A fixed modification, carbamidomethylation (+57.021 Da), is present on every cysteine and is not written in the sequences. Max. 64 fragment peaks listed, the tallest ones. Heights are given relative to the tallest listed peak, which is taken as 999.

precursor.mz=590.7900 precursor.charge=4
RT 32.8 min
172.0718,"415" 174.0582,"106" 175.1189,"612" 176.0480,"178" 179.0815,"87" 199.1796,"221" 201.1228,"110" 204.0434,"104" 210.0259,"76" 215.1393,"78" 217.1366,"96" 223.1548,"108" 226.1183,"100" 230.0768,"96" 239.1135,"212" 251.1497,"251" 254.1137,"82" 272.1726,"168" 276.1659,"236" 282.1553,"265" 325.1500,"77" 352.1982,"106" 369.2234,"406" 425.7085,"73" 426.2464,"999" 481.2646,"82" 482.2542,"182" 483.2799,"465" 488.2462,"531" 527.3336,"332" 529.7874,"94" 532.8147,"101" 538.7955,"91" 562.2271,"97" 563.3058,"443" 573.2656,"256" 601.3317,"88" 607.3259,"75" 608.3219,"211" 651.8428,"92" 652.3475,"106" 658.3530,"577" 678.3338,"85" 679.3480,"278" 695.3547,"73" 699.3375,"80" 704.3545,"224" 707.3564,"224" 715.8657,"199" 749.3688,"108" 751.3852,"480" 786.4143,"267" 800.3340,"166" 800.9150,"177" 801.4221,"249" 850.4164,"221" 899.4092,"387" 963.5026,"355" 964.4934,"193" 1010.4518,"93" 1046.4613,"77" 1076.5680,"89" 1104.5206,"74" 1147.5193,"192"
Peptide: [+43.0058]-CEDRPVVFTHLLTADHGPPR (90%)
Mods: carbamylation on the N-terminus
Formula: C102H158N32O31S
Monoisotopic mass: 2359.1491 Da
Precursor mass error: -7.7 ppm
Bond coverage: 15 of 19
Measured neutral mass: 2359.131 Da
Residues the ladder does not order: E2-V6
Interpreted peaks:
172.0718,"415"(?) 174.0582,"106"(?) 175.1189,"612"(y1) 176.0480,"178"(a1) 179.0815,"87"(?) 199.1796,"221"(?) 201.1228,"110"(?) 204.0434,"104"(b1) 210.0259,"76"(?) 215.1393,"78"(int. LT) 217.1366,"96"(?) 223.1548,"108"(int. HL-CO) 226.1183,"100"(?) 230.0768,"96"(?) 239.1135,"212"(int. TH) 251.1497,"251"(int. HL) 254.1137,"82"(?) 272.1726,"168"(y2) 276.1659,"236"(?) 282.1553,"265"(y5 2+) 325.1500,"77"(?) 352.1982,"106"(y3-NH3) 369.2234,"406"(y3) 425.7085,"73"(y8 2+) 426.2464,"999"(y4) 481.2646,"82"(?) 482.2542,"182"(y9 2+) 483.2799,"465"(?) 488.2462,"531"(?) 527.3336,"332"(?) 529.7874,"94"(y10-H2O 2+) 532.8147,"101"(?) 538.7955,"91"(y10 2+) 562.2271,"97"(?) 563.3058,"443"(y5) 573.2656,"256"(?) 601.3317,"88"(?) 607.3259,"75"(y11 2+) 608.3219,"211"(?) 651.8428,"92"(?) 652.3475,"106"(?) 658.3530,"577"(?) 678.3338,"85"(y6) 679.3480,"278"(?) 695.3547,"73"(?) 699.3375,"80"(b11 2+) 704.3545,"224"(?) 707.3564,"224"(?) 715.8657,"199"(?) 749.3688,"108"(y7) 751.3852,"480"(?) 786.4143,"267"(?) 800.3340,"166"(b6) 800.9150,"177"(?) 801.4221,"249"(?) 850.4164,"221"(y8) 899.4092,"387"(b7) 963.5026,"355"(y9) 964.4934,"193"(?) 1010.4518,"93"(?) 1046.4613,"77"(b8) 1076.5680,"89"(?) 1104.5206,"74"(?) 1147.5193,"192"(b9)

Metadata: Sample species: Homo sapiens. Sample details: material: lung tissue; clinical group: lung squamous cell carcinoma tumor; method: label-free LC-MS/MS, Q Exactive, basic reversed-phase fractionation; fraction: bRPLC fraction 02. Digest: trypsin. MS/MS fragmentation: HCD.